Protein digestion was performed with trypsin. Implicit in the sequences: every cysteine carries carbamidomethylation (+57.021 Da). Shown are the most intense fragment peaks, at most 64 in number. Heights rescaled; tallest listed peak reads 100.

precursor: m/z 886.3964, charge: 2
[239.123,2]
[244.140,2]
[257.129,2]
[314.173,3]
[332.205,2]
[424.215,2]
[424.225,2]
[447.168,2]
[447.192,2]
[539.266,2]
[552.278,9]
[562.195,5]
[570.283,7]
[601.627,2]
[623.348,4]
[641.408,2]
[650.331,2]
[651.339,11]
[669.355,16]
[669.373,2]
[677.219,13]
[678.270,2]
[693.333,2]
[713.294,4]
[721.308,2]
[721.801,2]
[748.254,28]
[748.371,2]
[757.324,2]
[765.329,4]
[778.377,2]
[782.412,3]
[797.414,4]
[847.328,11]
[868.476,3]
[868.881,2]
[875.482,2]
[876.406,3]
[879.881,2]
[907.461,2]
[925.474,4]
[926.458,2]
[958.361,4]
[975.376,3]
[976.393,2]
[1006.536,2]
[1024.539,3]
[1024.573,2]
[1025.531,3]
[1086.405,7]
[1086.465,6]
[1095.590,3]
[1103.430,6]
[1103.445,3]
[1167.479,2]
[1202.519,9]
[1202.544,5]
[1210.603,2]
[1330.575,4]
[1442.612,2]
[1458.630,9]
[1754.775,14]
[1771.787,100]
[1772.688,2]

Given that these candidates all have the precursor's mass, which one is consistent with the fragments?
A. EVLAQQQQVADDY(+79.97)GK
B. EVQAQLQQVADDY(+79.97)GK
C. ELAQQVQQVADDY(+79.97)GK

Candidate C, ELAQQVQQVADDY(+79.97)GK.

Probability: 99%
Assigned peaks: b_3 at 314.173; b_4-H2O at 424.215; y_3 at 447.168; b_5-H2O at 552.278; y_4 at 562.195; b_5 at 570.283; b_6-H2O at 651.339; b_6 at 669.355; y_5 at 677.219; y_12-NH3++ at 721.308; y_6 at 748.254; y_13++ at 765.329; b_7 at 797.414; y_7 at 847.328; b_8-H2O at 907.461; b_8 at 925.474; y_8-NH3 at 958.361; y_8 at 975.376; b_9-H2O at 1006.536; b_9 at 1024.539; y_9-NH3 at 1086.405; b_10 at 1095.590; y_9 at 1103.445; y_10 at 1202.519; b_11 at 1210.603; y_11 at 1330.575; y_12 at 1458.630; p at 1771.787